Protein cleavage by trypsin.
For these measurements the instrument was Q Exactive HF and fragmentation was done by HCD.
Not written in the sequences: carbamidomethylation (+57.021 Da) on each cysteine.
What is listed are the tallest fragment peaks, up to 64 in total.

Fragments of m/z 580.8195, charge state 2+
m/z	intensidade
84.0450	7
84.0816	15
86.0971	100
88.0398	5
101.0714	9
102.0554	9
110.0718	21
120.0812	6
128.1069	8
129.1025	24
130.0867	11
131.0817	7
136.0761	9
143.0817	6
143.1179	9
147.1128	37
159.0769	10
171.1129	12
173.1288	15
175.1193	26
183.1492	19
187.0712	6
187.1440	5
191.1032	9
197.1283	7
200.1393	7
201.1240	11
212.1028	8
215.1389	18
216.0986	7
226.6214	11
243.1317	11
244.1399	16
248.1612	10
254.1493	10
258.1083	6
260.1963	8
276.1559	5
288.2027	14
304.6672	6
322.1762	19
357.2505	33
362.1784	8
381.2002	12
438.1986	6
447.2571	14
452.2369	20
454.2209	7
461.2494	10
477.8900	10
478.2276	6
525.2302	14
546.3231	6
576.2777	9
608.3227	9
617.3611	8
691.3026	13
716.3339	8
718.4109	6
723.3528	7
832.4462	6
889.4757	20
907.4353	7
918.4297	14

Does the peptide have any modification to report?
None to report.

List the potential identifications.
1) GTIGNTAVAQTK [99%]

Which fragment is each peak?
Imm-Q-NH3 = 84.05 | Imm-K-NH3 = 84.08 | Imm-L/I = 86.10 | Imm-Q = 101.07 | y1-H2O = 129.10 | y1-NH3 = 130.09 | a2 = 131.08 | y1 = 147.11 | b2 = 159.08 | y2 = 248.16 | b3-H2O = 254.15 | y4 = 447.26 | y5 = 546.32 | y6 = 617.36 | y7 = 718.41 | y8 = 832.45 | y9 = 889.48